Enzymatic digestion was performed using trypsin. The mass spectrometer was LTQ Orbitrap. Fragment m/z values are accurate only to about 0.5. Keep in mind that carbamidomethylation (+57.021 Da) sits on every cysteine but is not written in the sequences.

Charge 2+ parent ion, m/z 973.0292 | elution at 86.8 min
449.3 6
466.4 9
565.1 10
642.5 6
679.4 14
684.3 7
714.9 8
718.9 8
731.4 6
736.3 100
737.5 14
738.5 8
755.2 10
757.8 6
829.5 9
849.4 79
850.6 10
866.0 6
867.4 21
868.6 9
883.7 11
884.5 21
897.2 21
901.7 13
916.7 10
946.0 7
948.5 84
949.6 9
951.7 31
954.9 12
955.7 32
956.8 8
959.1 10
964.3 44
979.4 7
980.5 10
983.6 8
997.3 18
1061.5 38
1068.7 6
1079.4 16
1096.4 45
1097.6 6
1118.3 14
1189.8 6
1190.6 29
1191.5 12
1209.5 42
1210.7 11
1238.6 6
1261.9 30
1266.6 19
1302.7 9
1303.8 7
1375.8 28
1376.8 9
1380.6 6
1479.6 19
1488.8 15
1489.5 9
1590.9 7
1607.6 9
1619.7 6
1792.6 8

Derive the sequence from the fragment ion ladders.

The precursor is at m/z 973.0292, its charge is 2+, and its neutral mass is 1944.044 Da.

y ladder from the C-terminus, baseline water + proton = 19.018:
y? 565.1: +546.1 = a gap (residues unknown)
y? 736.3: +171.2 = a gap consistent with G + N
y? 849.4: +113.1 = L/I
y? 948.5: +99.1 = V
y? 1061.5: +113.0 = L/I
y? 1190.6: +129.1 = E
y? 1375.8: +185.2 = a gap consistent with A + N, or G + K/Q
y? 1488.8: +113.0 = L/I
y? 1619.7: +130.9 = M
Delta mass, final y ion to intact peptide (MH+): 325.4 = a gap (residues unknown)

In the b series, reading runs from the N-terminus and begins at a proton (1.007):
b? 684.3: +683.3 = a gap (residues unknown)
b? 755.2: +70.9 = A
b? 884.5: +129.3 = E
b? 997.3: +112.8 = L/I
b? 1096.4: +99.1 = V
b? 1209.5: +113.1 = L/I
b? 1266.6: +57.1 = G
b? 1380.6: +114.0 = N
b? 1479.6: +99.0 = V
Delta mass, final b ion to full peptide (MH+ minus water): 447.4 = a gap (residues unknown)

The complement of y 1375.8 lies 114.0 from b 684.3: N

Partial sequence: {325.4}MLNAELVLGNV{447.4}. Leu and Ile weigh the same, so both are written L.

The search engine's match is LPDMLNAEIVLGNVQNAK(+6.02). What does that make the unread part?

LPD accounts for the 325.4 gap (calc. 325.164).
QNAK(+6.02) accounts for the 447.4 gap (calc. 447.254).
Its calculated mass is 1944.045 Da, and the precursor gives 1944.044.

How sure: 0.99
Identified fragments: 449.3 [y4-NH3], 565.1 [y5], 679.4 [y13-H2O²⁺ or y6], 684.3 [b6], 736.3 [y7], 737.5 [y7 isotope], 755.2 [b7], 849.4 [y8], 850.6 [y8 isotope], 867.4 [b8-NH3], 868.6 [b8-NH3 isotope], 884.5 [b8], 916.7 [y17²⁺], 948.5 [y9], 949.6 [y9 isotope], 964.3 [parent-H2O²⁺], 979.4 [b9-H2O], 980.5 [b9-NH3], 997.3 [b9], 1061.5 [y10], 1079.4 [b10-NH3], 1096.4 [b10], 1097.6 [b10 isotope], 1190.6 [y11], 1191.5 [y11 isotope], 1209.5 [b11], 1210.7 [b11 isotope], 1238.6 [a12], 1266.6 [b12], 1375.8 [y13], 1376.8 [y13 isotope], 1380.6 [b13], 1479.6 [b14], 1488.8 [y14], 1590.9 [b15-NH3], 1619.7 [y15]